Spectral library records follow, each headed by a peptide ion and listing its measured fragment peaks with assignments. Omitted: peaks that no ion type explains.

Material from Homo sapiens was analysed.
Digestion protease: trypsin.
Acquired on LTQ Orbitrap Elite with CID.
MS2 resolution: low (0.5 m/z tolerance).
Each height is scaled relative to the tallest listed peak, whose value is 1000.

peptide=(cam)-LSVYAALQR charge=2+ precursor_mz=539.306
[
143.0   314 "a1"
175.0   125 "y1"
230.1   132 "a2"
240.1   380 "b2-H2O"
258.0   416 "b2"
303.1   193 "y2"
339.1   854 "b3-H2O"
357.1   181 "b3"
416.2   316 "y3"
487.3   475 "y4"
558.2   730 "y5"
559.3   246 "y5 13C"
591.3   238 "b5"
662.3   146 "b6"
721.4   1000 "y6"
722.4   425 "y6 13C"
820.5   705 "y7"
821.5   303 "y7 13C"
907.5   148 "y8"
]
How sure: fairly high, 85%